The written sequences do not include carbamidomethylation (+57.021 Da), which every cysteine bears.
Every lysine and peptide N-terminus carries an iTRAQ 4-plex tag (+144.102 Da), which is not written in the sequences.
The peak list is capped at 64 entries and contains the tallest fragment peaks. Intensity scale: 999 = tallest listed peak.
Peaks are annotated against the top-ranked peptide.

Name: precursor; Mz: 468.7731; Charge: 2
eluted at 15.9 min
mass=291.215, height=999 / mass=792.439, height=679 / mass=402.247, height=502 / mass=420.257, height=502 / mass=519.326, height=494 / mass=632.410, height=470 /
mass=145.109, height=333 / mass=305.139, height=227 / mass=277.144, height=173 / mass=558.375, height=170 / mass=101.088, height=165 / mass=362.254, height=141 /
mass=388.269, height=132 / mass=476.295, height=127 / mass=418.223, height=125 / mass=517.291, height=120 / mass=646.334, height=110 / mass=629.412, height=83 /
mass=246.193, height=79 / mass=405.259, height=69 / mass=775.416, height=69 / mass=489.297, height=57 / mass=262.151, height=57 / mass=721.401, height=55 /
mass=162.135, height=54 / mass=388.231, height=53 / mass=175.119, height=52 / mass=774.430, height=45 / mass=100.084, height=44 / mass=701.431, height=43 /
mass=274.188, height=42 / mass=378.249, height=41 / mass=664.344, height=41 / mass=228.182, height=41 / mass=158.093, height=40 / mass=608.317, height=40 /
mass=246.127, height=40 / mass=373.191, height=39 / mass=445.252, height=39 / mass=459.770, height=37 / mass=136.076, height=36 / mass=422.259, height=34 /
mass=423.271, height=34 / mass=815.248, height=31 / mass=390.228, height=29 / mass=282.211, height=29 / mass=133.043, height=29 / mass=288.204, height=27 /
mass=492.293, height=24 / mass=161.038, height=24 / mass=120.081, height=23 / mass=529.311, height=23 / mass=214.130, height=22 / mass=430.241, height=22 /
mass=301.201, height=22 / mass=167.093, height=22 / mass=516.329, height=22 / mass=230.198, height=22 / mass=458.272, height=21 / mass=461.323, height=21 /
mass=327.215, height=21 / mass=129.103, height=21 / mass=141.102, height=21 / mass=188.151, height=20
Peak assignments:
175.12 → y1
445.25 → y4
608.32 → y5
721.40 → y6
492.29 → b3
158.09 → y1-NH3
188.15 → a1
459.77 → parent-H2O 2+
136.08 → imm Y
145.11 → cleaved tag
Interpretation: ALYAQAR
Certainty: 90%
PTMs: only the fixed ones; Formula: C39[13C]3H69N12[15N]O11; Monoisotopic mass: 935.5311 Da; Precursor error: +0.6 ppm; Share of listed intensity explained: 9%; Bond coverage: 4 of 6; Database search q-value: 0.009; Protein's organism: Homo sapiens; Observed mass: 935.532 Da

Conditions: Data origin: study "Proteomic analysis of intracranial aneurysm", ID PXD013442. The sample was taken from Homo sapiens. Conditions of this sample: material: brain vessel tissue; groups in itraq mix: control and three intracranial aneurysm subgroups (pooled). Digestion enzyme: trypsin. Run on LTQ Orbitrap, fragmented with HCD.